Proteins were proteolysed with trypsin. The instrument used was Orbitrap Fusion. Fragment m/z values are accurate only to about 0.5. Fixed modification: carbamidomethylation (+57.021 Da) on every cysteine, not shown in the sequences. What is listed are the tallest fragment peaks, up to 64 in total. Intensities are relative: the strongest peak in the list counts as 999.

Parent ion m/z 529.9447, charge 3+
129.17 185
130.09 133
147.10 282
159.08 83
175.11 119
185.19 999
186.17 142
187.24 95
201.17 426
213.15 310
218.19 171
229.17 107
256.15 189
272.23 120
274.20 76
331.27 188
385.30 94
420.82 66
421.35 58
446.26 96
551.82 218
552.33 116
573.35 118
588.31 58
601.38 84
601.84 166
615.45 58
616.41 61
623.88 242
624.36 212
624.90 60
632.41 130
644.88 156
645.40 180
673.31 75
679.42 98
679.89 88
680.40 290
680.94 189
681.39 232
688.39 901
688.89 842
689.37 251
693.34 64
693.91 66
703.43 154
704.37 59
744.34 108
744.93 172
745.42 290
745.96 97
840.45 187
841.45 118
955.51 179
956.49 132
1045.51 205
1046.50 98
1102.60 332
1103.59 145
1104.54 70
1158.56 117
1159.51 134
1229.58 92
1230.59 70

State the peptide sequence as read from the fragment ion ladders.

Neutral precursor mass: 1586.812 Da, from m/z 529.9447 at charge 3+.

y series read C-terminus first; origin at water plus a proton (19.018):
y1 147.10: +128.08 = K/Q
y2 218.19: +71.09 = A
y3 331.27: +113.08 = L/I
y4 446.26: +114.99 = D
y5 632.41: +186.15 = W
y6 703.43: +71.02 = A
y7 840.45: +137.02 = H
y8 955.51: +115.06 = D
y9 1102.60: +147.09 = F
Interval from the last y ion to the full peptide (MH+): 485.22 = a stretch of undetermined residues

So far the sequence reads <485.22>FDHAWDLA(K/Q), with masses in place of the unread parts. Mass does not tell L from I, so L stands for either.

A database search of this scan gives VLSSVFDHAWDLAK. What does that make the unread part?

485.22 = VLSSV (calculated 485.285)
The whole peptide comes to 1586.809 Da, against 1586.812 measured.

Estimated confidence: very strong
Fragment annotation: 129.17 = y(1)-H2O; 147.10 = y(1); 159.08 = imm. W; 185.19 = a(2); 201.17 = y(2)-NH3; 213.15 = b(2); 218.19 = y(2); 272.23 = a(3); 331.27 = y(3); 420.82 = y(7) 2+; 446.26 = y(4); 551.82 = y(9) 2+; 601.38 = y(10) 2+; 616.41 = b(6)-NH3; 632.41 = y(5); 644.88 = y(11) 2+; 679.42 = y(12)-H2O 2+; 688.39 = y(12) 2+; 703.43 = y(6); 704.37 = y(6) isotope; 744.93 = y(13) 2+; 840.45 = y(7); 841.45 = y(7) isotope; 955.51 = y(8); 1102.60 = y(9); 1103.59 = y(9) isotope